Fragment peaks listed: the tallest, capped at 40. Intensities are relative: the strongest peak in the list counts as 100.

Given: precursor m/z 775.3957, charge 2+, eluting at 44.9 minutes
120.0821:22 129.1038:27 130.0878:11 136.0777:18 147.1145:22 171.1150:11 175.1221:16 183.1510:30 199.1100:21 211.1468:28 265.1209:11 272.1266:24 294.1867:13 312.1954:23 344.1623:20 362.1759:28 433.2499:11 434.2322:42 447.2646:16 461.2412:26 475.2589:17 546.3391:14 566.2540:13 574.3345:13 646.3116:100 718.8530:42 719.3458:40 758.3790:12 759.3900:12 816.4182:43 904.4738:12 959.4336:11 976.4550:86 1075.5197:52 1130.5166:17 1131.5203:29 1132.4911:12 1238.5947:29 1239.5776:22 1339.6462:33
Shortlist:
1. LPTYVC[Carbamidomethyl]GLPDGTEK (prob. 0.99)
Chemical formula: C68H108N16O23S; Error: +17.7 ppm; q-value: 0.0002; Protein match: Hexokinase HKDC1 (HKDC1, Q2TB90); Position in protein: 512-525; Organism: Homo sapiens; Cleavage: one end was not made by the enzyme
Annotation: {"y1": 147.1145, "y4": 434.2322, "y6": 646.3116, "y7": 759.3900, "y8": 816.4182, "y9": 976.4550, "y10": 1075.5197, "y11": 1238.5947, "y12": 1339.6462, "y13++": 718.8530, "b2": 211.1468, "b3": 312.1954, "b4": 475.2589, "b5": 574.3345, "b8": 904.4738, "y1-H2O": 129.1038, "y1-NH3": 130.0878, "y9-NH3": 959.4336, "b3-H2O": 294.1867, "a2": 183.1510, "a4": 447.2646, "a5": 546.3391, "internal-GL": 171.1150, "internal-PT": 199.1100, "internal-TY": 265.1209, "internal-PTY-H2O": 344.1623, "internal-PTY": 362.1759, "Imm-Y": 136.0777}

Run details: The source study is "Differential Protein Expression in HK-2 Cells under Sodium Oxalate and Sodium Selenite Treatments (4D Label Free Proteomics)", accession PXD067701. In terms of species, the sample is from Homo sapiens. Sample conditions: strain: HK-2; material: cells. Protease used: trypsin. The mass spectrometer used was Q Exactive, with HCD as the fragmentation method.